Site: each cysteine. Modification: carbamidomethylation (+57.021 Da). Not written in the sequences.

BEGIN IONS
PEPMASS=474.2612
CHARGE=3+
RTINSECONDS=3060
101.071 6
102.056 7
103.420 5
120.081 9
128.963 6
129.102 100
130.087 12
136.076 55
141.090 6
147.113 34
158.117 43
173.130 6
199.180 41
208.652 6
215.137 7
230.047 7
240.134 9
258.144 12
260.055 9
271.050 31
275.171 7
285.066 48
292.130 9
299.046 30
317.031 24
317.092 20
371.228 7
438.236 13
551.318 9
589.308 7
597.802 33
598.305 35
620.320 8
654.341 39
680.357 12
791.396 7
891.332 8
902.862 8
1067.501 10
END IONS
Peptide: ILKEEQELYQK
Assignment confidence: 90%
Formula: C64H105N15O21
Error: +0.6 ppm
Bonds covered: 7 of 10
Order not shown by the fragments: K3-Q6
Peak identities:
101.071 imm Q
102.056 imm E
129.102 y1-H2O
130.087 y1-NH3
136.076 imm Y
147.113 y1
199.180 a2
258.144 y2-NH3
275.171 y2
371.228 LKE internal
438.236 y3
551.318 y4
597.802 y9++
598.305 y9++ isotope
654.341 y10++
680.357 y5
791.396 y6-NH3

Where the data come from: Sample origin: Homo sapiens. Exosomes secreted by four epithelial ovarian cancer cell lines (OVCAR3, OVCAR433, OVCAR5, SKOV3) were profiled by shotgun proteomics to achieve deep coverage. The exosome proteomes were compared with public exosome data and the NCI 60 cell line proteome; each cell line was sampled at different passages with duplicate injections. The sample: strain: OVCAR433; material: exosomes from cell culture; health: epithelial ovarian cancer; method: Q Exactive LC-MS/MS. Fragmented using HCD.